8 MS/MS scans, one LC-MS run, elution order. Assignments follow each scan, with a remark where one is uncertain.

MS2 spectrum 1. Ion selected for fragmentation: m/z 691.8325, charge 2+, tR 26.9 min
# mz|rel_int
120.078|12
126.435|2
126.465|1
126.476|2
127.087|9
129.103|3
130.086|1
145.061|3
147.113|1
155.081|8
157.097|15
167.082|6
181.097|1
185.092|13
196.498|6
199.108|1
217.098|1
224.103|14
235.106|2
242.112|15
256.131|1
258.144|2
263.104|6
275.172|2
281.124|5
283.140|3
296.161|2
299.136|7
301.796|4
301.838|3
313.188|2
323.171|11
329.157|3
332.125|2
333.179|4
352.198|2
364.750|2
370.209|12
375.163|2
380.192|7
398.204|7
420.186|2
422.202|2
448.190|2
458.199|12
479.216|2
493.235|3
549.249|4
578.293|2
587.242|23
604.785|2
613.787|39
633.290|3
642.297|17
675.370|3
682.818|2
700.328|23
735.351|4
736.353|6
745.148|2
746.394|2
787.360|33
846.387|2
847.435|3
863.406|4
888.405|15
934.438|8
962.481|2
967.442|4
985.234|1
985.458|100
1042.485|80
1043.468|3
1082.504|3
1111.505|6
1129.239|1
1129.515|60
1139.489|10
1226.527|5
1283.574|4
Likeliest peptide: VGPSGPTSLEED(-h2o)GR
Chance of being right: 85%
Runners-up: none
Modifications: dehydration on D12
Calculated mass: 1381.6474 Da
Error: +2.2 ppm
Taxon: Sordaria macrospora
Observed mass: 1381.650 Da
Residues the ladder does not order: D12-R14
Assigned peaks: 985.46 (y9), 1042.49 (y10), 1129.52 (y11), 613.79 (y12++), 787.36 (y7), 700.33 (y6), 587.24 (y5), 642.30 (y13++), 157.10 (b2), 242.11 (int(GPS)), 888.41 (y8), 224.10 (int(GPS-H2O)), 185.09 (int(PS)), 370.21 (a5), 458.20 (y4), 323.17 (b4-H2O), 127.09 (int(GP-CO)), 155.08 (int(GP)), 380.19 (b5-H2O), 398.20 (b5), 299.14 (int(GPSG)), 1111.51 (y11-H2O), 167.08 (int(PS-H2O)), 967.44 (y9-H2O), 493.24 (y9++), 329.16 (y3), 145.06 (int(SG)), 633.29 (y13-H2O++), 129.10 (a2), 578.29 (b7-H2O), 604.79 (y12-H2O++), 256.13 (int(GPT)), 181.10 (int(PT-H2O)), 199.11 (int(PT))

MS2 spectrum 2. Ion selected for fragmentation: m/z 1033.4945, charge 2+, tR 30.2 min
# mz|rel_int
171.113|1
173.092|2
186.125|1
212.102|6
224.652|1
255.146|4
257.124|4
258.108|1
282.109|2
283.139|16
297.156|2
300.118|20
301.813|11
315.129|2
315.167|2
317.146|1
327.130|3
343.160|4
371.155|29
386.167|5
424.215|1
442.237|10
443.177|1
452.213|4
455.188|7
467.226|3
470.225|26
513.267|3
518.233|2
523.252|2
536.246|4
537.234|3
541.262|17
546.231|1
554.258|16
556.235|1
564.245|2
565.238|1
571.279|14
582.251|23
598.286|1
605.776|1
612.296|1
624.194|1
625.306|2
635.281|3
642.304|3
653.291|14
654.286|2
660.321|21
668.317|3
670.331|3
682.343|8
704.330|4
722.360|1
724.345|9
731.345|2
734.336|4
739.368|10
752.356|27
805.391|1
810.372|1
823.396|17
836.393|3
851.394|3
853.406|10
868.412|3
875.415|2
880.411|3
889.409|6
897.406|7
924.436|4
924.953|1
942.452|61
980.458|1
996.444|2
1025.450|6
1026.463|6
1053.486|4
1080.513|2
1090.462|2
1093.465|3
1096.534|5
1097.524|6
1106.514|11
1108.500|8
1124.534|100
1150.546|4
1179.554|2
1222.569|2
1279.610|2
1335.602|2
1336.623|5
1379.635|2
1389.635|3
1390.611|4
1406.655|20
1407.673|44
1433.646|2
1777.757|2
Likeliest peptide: AGQEGKPNDQVPGGAPSDAVAT
Chance of being right: 90%
Runners-up: none
Modifications: none
Calculated mass: 2064.9712 Da
Error: +1.6 ppm
Taxon: Sordaria macrospora
Observed mass: 2064.974 Da
Residues the ladder does not order: A1-Q3, G5-K6, P7-D9, P12-G14, S17-T22
Assigned peaks: 1124.53 (b11), 942.45 (y11), 371.16 (int(APSD)), 752.36 (b16++), 470.23 (int(PSDAV)), 660.32 (y7), 1406.66 (b15), 300.12 (int(PSD)), 541.26 (int(PSDAVA)), 283.14 (int(PGGA)), 554.26 (b6-NH3), 571.28 (b6), 1106.51 (b11-H2O), 455.19 (int(PNDQ)), 897.41 (b9), 1025.45 (b10), 212.10 (int(PN)), 386.17 (b4), 1096.53 (a11), 343.16 (int(DQV)), 924.44 (y11-H2O), 257.12 (b3), 1389.64 (b15-NH3), 327.13 (int(PND)), 668.32 (b14++), 467.23 (int(PGGAPS)), 642.30 (y7-H2O), 173.09 (y2-H2O), 282.11 (int(PSD-H2O)), 315.17 (int(EGK)), 315.13 (int(GQE)), 297.16 (int(EGK-H2O)), 258.11 (int(QE)), 186.13 (int(GK)), 171.11 (int(AV))

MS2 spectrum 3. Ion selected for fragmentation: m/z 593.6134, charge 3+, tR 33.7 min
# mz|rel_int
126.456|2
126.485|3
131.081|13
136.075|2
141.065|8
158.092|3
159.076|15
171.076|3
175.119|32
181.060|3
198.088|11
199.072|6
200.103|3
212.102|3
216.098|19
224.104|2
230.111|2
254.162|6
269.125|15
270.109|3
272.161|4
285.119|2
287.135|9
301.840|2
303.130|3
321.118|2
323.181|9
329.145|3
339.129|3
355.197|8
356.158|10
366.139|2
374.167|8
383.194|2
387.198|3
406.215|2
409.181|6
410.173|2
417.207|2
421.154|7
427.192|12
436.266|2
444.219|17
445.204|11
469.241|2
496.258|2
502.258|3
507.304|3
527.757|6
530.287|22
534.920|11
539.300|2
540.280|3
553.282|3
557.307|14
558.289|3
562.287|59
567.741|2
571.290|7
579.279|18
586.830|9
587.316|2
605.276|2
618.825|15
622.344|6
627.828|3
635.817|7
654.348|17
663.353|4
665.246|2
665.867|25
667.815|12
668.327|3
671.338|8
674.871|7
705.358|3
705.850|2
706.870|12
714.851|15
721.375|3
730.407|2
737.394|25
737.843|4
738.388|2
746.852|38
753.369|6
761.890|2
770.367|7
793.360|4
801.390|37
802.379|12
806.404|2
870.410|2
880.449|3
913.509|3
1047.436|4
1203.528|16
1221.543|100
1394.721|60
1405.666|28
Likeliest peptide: ASQSAIPRS(ph)PM(ox)LGPDR
Chance of being right: 95%
Runners-up: none
Modifications: phosphorylation on S9 and oxidation on M11
Calculated mass: 1777.8182 Da
Error: +0.1 ppm
Taxon: Sordaria macrospora
Observed mass: 1777.818 Da
Residues the ladder does not order: A1-S2, P7-S9, P10-M11, P14-D15
Assigned peaks: 1221.54 (y10), 1394.72 (y13-H3PO4), 562.29 (y10-H3PO4++), 746.85 (y13++), 801.39 (y7), 175.12 (y1), 1405.67 (y12), 737.39 (y7-CH4SO), 216.10 (int(SQ)), 654.35 (y12-H3PO4++), 444.22 (y4), 1203.53 (y10-H2O), 159.08 (b2), 618.83 (y11-H3PO4++), 714.85 (y13-CH4SO++), 269.13 (b3-H2O), 557.31 (y5), 131.08 (a2), 667.82 (y11++), 427.19 (b5-H2O), 198.09 (int(SQ-H2O)), 445.20 (b5), 356.16 (b4-H2O), 287.14 (b3), 141.07 (b2-H2O), 374.17 (b4), 635.82 (y11-CH4SO++), 254.16 (int(PR)), 272.16 (int(SAI)), 737.84 (y13-H2O++), 303.13 (int(SQS)), 158.09 (y1-NH3), 540.28 (b6-H2O), 558.29 (b6), 270.11 (b3-NH3), 387.20 (y3), 665.25 (int(PRS(ph)PM(ox))), 870.41 (y8-H3PO4), 761.89 (y14-H3PO4++), 285.12 (int(SQS-H2O)), 417.21 (a5), 383.19 (int(LGPD))

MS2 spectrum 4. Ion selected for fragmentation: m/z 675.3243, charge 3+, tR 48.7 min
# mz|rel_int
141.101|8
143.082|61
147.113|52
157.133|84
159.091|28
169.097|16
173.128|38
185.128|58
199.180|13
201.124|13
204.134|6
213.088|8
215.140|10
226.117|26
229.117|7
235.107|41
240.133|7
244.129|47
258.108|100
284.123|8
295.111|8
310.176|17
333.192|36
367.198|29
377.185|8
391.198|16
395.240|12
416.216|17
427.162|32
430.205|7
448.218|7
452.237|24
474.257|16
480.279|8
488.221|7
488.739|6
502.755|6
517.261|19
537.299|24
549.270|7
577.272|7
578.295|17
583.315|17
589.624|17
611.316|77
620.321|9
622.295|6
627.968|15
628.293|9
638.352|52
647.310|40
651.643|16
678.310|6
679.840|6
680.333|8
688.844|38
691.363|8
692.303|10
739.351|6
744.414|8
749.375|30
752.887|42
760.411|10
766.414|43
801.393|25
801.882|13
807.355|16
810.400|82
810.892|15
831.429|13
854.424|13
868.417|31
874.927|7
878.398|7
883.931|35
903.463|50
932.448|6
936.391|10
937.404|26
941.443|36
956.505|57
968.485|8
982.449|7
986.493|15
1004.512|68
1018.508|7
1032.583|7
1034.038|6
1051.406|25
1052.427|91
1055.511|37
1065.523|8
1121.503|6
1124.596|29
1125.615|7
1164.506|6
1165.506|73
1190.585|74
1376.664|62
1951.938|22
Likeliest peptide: AADFN(deam)KWWTHQTGLGYK
Chance of being right: 98%
Runners-up: none
Modifications: deamidation on N5
Calculated mass: 2022.9588 Da
Error: -3.8 ppm
Taxon: Sordaria macrospora
Observed mass: 2022.951 Da
Residues the ladder does not order: none
Assigned peaks: 258.11 (b3), 810.40 (y13++), 1190.59 (y10), 1004.51 (y9), 1376.66 (y11), 143.08 (b2), 638.35 (y6), 147.11 (y1), 903.46 (y8), 244.13 (int(N(deam)K)), 766.41 (y7), 752.89 (y12++), 688.84 (y11++), 941.44 (y15++), 883.93 (y14++), 749.38 (y7-NH3), 367.20 (y3), 159.09 (imm W), 801.39 (y13-H2O++), 452.24 (y8++), 537.30 (y5), 310.18 (y2), 589.62 (y14+++), 651.64 (y16+++), 391.20 (int(FN(deam)K)), 986.49 (y9-H2O), 627.97 (y15+++), 801.88 (y13-NH3++), 680.33 (y11-NH3++), 480.28 (y4), 874.93 (y14-H2O++), 577.27 (int(FN(deam)KW)), 430.21 (int(N(deam)KW)), 502.76 (y9++), 932.45 (y15-H2O++), 679.84 (y11-H2O++), 1121.50 (b9)

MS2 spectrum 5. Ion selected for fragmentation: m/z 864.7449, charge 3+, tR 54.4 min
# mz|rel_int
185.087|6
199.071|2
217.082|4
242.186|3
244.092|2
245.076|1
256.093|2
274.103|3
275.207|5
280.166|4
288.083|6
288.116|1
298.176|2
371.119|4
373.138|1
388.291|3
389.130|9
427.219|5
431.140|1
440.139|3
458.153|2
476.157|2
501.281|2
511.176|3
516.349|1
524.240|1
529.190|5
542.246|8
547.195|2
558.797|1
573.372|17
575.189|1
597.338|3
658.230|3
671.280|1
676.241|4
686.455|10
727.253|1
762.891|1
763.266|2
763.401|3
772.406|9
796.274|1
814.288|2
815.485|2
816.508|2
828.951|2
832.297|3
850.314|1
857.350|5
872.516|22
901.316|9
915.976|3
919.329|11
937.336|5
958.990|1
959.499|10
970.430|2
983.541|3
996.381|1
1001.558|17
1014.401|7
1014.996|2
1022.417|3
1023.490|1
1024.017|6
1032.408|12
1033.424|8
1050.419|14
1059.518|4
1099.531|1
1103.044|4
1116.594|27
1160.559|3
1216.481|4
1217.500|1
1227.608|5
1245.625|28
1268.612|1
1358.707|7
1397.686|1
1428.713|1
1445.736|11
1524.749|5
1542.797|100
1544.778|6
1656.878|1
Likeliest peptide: TN(deam)GDSAESSSLPSLEDEGEIGQLKK
Chance of being right: 98%
Runners-up: none
Modifications: deamidation on N2
Calculated mass: 2591.2086 Da
Error: +1.6 ppm
Taxon: Sordaria macrospora
Observed mass: 2591.213 Da
Residues the ladder does not order: T1-N2
Assigned peaks: 1542.80 (y14), 1245.63 (y11), 1116.59 (y10), 872.52 (y8), 573.37 (y5), 1001.56 (y9), 1050.42 (b11), 1032.41 (b11-H2O), 1445.74 (y13), 919.33 (b10-H2O), 686.46 (y6), 389.13 (b4), 542.25 (int(PSLED)), 1358.71 (y12), 288.08 (int(N(deam)GD)), 529.19 (b6-H2O), 937.34 (b10), 427.22 (int(PSLE)), 275.21 (y2), 1227.61 (y11-H2O), 217.08 (b2), 371.12 (b4-H2O), 280.17 (int(SLP-H2O)), 1216.48 (b13-H2O), 676.24 (b7), 658.23 (b7-H2O), 388.29 (y3), 983.54 (y9-H2O), 274.10 (b3), 1022.42 (a11), 242.19 (int(LK)), 832.30 (b9-H2O), 547.20 (b6), 501.28 (y9++), 256.09 (b3-H2O), 815.49 (y7), 199.07 (b2-H2O), 298.18 (int(SLP)), 476.16 (b5), 763.27 (b8), 458.15 (b5-H2O), 1015.00 (y19-NH3++), 1428.71 (y13-NH3), 245.08 (int(ED)), 762.89 (y14-H2O++), 288.12 (int(SAE)), 431.14 (int(EDEG)), 850.31 (b9), 558.80 (y10++), 516.35 (y4), 958.99 (y18++)

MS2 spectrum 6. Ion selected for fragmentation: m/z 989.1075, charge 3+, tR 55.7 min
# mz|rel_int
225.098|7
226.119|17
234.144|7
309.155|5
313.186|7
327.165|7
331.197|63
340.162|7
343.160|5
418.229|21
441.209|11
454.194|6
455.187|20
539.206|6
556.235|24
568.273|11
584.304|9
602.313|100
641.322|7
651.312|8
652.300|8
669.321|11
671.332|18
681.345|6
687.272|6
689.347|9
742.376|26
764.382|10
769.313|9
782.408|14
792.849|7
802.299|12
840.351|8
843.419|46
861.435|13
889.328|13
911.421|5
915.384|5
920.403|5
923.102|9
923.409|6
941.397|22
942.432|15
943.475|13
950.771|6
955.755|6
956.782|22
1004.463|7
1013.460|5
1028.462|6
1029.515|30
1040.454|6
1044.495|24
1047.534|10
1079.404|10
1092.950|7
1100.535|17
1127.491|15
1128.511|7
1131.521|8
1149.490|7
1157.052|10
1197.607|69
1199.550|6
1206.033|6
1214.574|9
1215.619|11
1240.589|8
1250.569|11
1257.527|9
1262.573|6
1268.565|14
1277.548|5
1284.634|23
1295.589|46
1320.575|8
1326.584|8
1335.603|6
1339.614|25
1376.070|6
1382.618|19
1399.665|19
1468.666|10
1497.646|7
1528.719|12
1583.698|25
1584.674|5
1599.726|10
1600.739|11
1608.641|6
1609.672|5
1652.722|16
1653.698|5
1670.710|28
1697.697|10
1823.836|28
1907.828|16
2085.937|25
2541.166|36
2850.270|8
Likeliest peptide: TPQNDLIFDSHAEDSPASVTAS(ph)PSSPSK
Chance of being right: 99%
Runners-up: none
Modifications: phosphorylation on S22
Calculated mass: 2964.3026 Da
Error: -0.7 ppm
Taxon: Sordaria macrospora
Observed mass: 2964.301 Da
Residues the ladder does not order: T1-Q3, F8-D9, H11-A12, P16-A17, P23-S24, S27-K28
Assigned peaks: 602.31 (y6), 1197.61 (y13-H3PO4), 331.20 (y3), 1295.59 (y13), 843.42 (y9-H3PO4), 2541.17 (y25-H3PO4), 1029.52 (y11-H3PO4), 1823.84 (y19-H3PO4), 1670.71 (b15), 742.38 (y8-H3PO4), 2085.94 (y21-H3PO4), 1583.70 (b14), 1339.61 (b12), 1044.50 (b9), 556.24 (b5), 1284.63 (y14-H3PO4), 941.40 (y9), 418.23 (y4), 455.19 (int(PQND)), 1399.67 (y15-H3PO4), 1382.62 (y14), 671.33 (y7-H3PO4), 226.12 (int(PQ)), 1907.83 (b18-H2O), 1652.72 (b15-H2O), 1127.49 (y11), 782.41 (b7), 1528.72 (y16-H3PO4), 1600.74 (y17-H3PO4 isotope), 669.32 (b6), 568.27 (int(PQNDL)), 1250.57 (b11-H2O), 441.21 (b4), 1599.73 (y17-H3PO4), 764.38 (b7-H2O), 1468.67 (b13), 769.31 (y7), 584.30 (y6-H2O), 1131.52 (b10), 652.30 (b6-NH3), 840.35 (y8), 651.31 (b6-H2O), 1497.65 (y15), 340.16 (int(PQN)), 225.10 (int(SH)), 313.19 (y3-H2O), 234.14 (y2), 1004.46 (b19-NH3++), 641.32 (a6), 327.17 (b3), 539.21 (b5-NH3), 1040.45 (y10), 343.16 (int(NDL)), 1653.70 (b15-NH3), 309.16 (b3-H2O), 1609.67 (y16-NH3)

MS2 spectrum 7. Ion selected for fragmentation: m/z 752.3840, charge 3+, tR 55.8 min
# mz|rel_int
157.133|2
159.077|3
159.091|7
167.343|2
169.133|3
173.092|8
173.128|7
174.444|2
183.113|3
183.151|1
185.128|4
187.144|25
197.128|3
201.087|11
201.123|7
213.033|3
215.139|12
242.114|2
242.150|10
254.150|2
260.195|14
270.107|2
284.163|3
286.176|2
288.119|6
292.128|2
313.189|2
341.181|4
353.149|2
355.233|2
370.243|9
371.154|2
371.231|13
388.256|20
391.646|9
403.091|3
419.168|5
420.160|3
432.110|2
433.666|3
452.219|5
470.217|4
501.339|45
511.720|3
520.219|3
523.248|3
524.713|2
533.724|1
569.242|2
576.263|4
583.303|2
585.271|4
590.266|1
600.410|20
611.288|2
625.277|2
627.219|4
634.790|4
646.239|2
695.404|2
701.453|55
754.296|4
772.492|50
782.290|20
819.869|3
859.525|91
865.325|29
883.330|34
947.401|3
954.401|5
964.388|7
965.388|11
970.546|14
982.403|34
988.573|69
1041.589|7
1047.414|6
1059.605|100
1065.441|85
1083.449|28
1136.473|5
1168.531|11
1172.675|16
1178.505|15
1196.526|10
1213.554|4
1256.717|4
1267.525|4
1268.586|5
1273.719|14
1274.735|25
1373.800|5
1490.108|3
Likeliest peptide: C(pyrocam)SGDKNHTVTIAESATVLQLK
Chance of being right: 70%
Runners-up: none
Observed mass: 2254.130 Da
Assigned peaks: 1059.61 (y10), 859.53 (y8), 1065.44 (b10-H2O), 988.57 (y9), 701.45 (y6), 772.49 (y7), 501.34 (y4), 982.40 (b9), 883.33 (b8), 865.33 (b8-H2O), 1083.45 (b10), 187.14 (int(TI-CO)), 782.29 (b7), 388.26 (y3), 600.41 (y5), 1172.68 (y11), 1178.51 (b11-H2O), 970.55 (y9-H2O), 260.20 (y2), 1273.72 (y12), 371.23 (y3-NH3), 215.14 (int(TI)), 201.09 (int(AE)), 965.39 (b9-NH3), 1168.53 (a11), 242.15 (int(LQ)), 1196.53 (b11), 391.65 (b7++), 370.24 (y3-H2O), 173.09 (int(AT)), 1041.59 (y10-H2O), 964.39 (b9-H2O), 201.12 (int(TV)), 173.13 (int(TV-CO)), 288.12 (int(AES)), 954.40 (a9), 1256.72 (y12-NH3), 185.13 (int(IA)), 627.22 (b6-H2O), 754.30 (a7), 403.09 (b4), 197.13 (int(TI-H2O)), 819.87 (b16-NH3++), 183.11 (int(TV-H2O)), 213.03 (b2-H2O), 433.67 (b8-NH3++), 159.08 (int(SA)), 625.28 (b12-H2O++), 286.18 (int(TIA)), 157.13 (int(IA-CO)), 270.11 (int(AES-H2O)), 355.23 (int(LQL)), 533.72 (b10-NH3++), 590.27 (b11-NH3++)

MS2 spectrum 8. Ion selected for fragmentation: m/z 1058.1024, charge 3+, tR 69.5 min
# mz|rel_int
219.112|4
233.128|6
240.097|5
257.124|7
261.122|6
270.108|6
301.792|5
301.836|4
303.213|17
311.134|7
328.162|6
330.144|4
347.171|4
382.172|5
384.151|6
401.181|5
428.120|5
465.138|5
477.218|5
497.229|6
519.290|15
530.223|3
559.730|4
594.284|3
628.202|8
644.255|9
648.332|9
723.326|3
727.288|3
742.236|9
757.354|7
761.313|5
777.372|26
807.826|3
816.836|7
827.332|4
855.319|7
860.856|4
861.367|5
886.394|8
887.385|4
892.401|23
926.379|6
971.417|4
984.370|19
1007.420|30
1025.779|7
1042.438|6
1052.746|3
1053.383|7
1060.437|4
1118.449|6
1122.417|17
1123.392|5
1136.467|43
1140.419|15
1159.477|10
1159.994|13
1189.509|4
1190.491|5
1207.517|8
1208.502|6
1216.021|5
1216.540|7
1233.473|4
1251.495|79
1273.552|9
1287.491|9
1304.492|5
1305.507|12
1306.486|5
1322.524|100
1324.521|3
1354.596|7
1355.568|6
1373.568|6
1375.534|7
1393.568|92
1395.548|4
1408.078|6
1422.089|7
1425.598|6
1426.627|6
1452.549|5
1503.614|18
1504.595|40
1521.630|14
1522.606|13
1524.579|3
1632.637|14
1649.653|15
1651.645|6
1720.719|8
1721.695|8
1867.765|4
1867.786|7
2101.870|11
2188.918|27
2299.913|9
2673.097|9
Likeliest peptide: YPS(ph)AENLESSFFAQQAADEDDEESEKR
Chance of being right: 85%
Runners-up: PYS(ph)AENLESSFFAQQAADEDDEESEKR (10%)
The peaks leave doubt about the order of one residue pair.
Modifications: phosphorylation on S3
Calculated mass: 3171.2830 Da
Error: +0.7 ppm
Taxon: Sordaria macrospora
Observed mass: 3171.285 Da
Residues the ladder does not order: Y1-P2, A4-E5, S10-F11, A13-Q14, S24-E25, K26-R27
Assigned peaks (top candidate): 1322.52 (y11), 1393.57 (y12), 1251.50 (y10), 1136.47 (y9), 1504.60 (y13-NH3), 1007.42 (y8), 2188.92 (y19), 777.37 (y6), 892.40 (y7), 984.37 (b8), 1503.61 (y13-H2O), 303.21 (y2), 1140.42 (b10-H2O), 519.29 (y4), 1521.63 (y13), 1632.64 (y14-NH3), 1305.51 (b11), 2101.87 (y18), 1159.48 (y20++), 648.33 (y5), 1287.49 (b11-H2O), 644.26 (b6-H3PO4), 2299.91 (y20-H2O), 742.24 (b6), 1207.52 (b11-H3PO4), 628.20 (b5), 886.39 (b8-H3PO4), 1720.72 (y15), 757.35 (b7-H3PO4), 257.12 (int(QQ)), 1375.53 (y12-H2O), 816.84 (y14-NH3++), 1867.79 (y16), 855.32 (b7), 1053.38 (b9-H2O), 1354.60 (b12-H3PO4), 1651.65 (b14), 261.12 (b2), 1118.45 (y9-H2O), 328.16 (int(AQQ)), 1042.44 (y18-H2O++), 233.13 (a2), 401.18 (b4-H3PO4), 1452.55 (b12), 761.31 (y13++), 428.12 (b3), 382.17 (int(SFF)), 465.14 (int(PS(ph)AE)), 1216.02 (y21++), 827.33 (a7), 1233.47 (y10-H2O), 330.14 (b3-H3PO4), 347.17 (int(FAQ)), 559.73 (y9-H2O++), 219.11 (int(FA)), 860.86 (y15++), 530.22 (b5-H3PO4)

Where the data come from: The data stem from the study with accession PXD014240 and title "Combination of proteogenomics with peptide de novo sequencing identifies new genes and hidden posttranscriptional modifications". The sample is from Sordaria macrospora. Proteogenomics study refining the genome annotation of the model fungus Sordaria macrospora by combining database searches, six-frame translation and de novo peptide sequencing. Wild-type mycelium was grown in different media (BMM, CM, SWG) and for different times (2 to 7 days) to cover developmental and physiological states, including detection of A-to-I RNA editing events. Experimental condition: strain: R19027 (wild type); genotype: wild type; genome: PRJNA391581; material: mycelium; time: 7 days; medium: BMM liquid medium; method: trypsin digestion, pH 8. Protease: trypsin.